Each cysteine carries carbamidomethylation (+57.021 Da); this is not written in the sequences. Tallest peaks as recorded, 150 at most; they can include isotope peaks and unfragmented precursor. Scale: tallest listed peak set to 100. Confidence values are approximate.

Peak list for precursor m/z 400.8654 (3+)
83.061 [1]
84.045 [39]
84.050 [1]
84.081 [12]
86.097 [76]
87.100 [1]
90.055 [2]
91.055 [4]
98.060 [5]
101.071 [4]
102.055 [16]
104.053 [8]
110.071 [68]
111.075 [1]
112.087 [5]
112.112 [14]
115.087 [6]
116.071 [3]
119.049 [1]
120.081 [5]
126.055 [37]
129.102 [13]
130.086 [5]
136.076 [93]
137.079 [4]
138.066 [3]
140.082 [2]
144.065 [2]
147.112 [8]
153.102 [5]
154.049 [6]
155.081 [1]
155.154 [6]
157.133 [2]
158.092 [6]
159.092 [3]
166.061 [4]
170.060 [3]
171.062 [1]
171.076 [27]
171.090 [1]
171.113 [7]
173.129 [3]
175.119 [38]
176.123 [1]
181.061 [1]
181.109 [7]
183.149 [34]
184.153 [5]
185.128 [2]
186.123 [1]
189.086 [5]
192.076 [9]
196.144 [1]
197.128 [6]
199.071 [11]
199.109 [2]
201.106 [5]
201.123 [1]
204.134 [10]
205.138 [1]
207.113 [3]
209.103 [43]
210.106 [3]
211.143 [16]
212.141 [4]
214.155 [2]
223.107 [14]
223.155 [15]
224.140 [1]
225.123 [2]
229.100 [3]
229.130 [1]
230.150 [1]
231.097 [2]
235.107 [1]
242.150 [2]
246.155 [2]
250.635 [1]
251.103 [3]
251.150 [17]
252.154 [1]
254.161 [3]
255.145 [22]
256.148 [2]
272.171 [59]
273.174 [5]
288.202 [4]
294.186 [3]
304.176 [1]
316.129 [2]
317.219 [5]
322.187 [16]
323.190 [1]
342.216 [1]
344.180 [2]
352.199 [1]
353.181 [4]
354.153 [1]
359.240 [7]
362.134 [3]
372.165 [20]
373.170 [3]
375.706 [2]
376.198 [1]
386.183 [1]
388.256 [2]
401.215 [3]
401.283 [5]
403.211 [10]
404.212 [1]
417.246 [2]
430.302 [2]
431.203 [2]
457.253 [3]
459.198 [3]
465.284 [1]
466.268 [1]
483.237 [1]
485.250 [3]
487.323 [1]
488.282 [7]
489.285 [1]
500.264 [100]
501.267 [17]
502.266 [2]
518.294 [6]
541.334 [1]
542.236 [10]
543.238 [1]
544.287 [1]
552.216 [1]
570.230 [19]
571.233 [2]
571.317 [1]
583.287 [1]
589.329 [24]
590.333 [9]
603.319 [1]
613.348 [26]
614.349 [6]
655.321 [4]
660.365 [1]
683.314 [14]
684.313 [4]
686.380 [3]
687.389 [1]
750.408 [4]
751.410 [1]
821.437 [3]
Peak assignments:
  175.12 y(1)
  272.17 y(2)
  403.21 y(3)
  500.26 y(4)
  250.64 y(4)^2
  613.35 y(5)
  750.41 y(6)
  375.71 y(6)^2
  821.44 y(7)
  158.09 y(1)-NH3
  254.16 y(2)-H2O
  255.15 y(2)-NH3
  386.18 y(3)-NH3
  483.24 y(4)-NH3
  199.07 b(2)-H2O
  362.13 b(3)-H2O
  570.23 b(5)-H2O
  683.31 b(6)-H2O
  102.06 a(1)
  189.09 a(2)
  181.11 internal-AH-CO
  183.15 internal-LP-CO
  201.11 internal-PM-CO
  207.11 internal-YA-CO
  209.10 internal-AH
  211.14 internal-LP
  223.11 internal-SY-CO
  223.16 internal-HL-CO
  229.10 internal-PM
  235.11 internal-YA
  251.10 internal-SY
  251.15 internal-HL
  322.19 internal-AHL
  372.17 internal-YAH
  459.20 internal-SYAH
  485.25 internal-YAHL
  84.05 immonium E-H2O
  86.10 immonium L/I
  104.05 immonium M
  110.07 immonium H
  112.09 immonium R-NH3
  136.08 immonium Y
  87.10 immonium L/I M+1
  111.08 immonium H M+1
  137.08 immonium Y M+1
  176.12 y(1) M+1
  184.15 internal-LP-CO M+1
  210.11 internal-AH M+1
  252.15 internal-HL M+1
  256.15 y(2)-NH3 M+1
  273.17 y(2) M+1
  323.19 internal-AHL M+1
  373.17 internal-YAH M+1
  404.21 y(3) M+1
  501.27 y(4) M+1
  502.27 y(4) M+2
  571.23 b(5)-H2O M+1
  614.35 y(5) M+1
  684.31 b(6)-H2O M+1
  751.41 y(6) M+1
Candidate sequences: {"ESYAHLPMPR": 0.99}
Chemical formula: C53H81N15O15S; Monoisotopic mass: 1199.5757 Da; Error: -1.1 ppm; Matched intensity: 70%; Bonds covered: 7 of 9; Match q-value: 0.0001; Organism: Escherichia coli; Measured neutral mass: 1199.574 Da

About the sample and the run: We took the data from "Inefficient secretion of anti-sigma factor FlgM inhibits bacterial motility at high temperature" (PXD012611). The biological material was derived from Escherichia coli. The sample: run type: fraction series; material: cells; pool: peptides of all growth temperatures (37°C and 42°C); extract: high pH reversed-phase peptide fraction. The proteins underwent trypsin digestion. The data come from Q Exactive.